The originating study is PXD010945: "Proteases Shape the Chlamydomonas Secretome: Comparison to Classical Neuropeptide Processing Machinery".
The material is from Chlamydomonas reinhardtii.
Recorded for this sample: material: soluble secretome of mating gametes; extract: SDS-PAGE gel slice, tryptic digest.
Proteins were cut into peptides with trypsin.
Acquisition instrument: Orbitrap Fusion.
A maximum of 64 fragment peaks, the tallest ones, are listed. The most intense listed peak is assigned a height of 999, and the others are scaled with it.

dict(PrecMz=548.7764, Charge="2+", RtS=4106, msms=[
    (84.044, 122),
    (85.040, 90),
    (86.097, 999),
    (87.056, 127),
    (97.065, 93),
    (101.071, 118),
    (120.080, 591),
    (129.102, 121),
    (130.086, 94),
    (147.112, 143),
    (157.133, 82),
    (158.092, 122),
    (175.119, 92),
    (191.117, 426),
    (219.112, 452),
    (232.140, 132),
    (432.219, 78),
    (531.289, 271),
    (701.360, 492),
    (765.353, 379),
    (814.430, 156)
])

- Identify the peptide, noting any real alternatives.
  FAISM[+15.9949]VAEGR
Posterior probability: 0.99

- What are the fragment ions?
  86.10 immonium L/I; 120.08 immonium F; 701.36 y7-CH4SO; 219.11 b2; 191.12 a2; 765.35 y7; 531.29 y5; 232.14 y2; 84.04 immonium E-H2O; 158.09 y1-NH3; 175.12 y1; 432.22 y4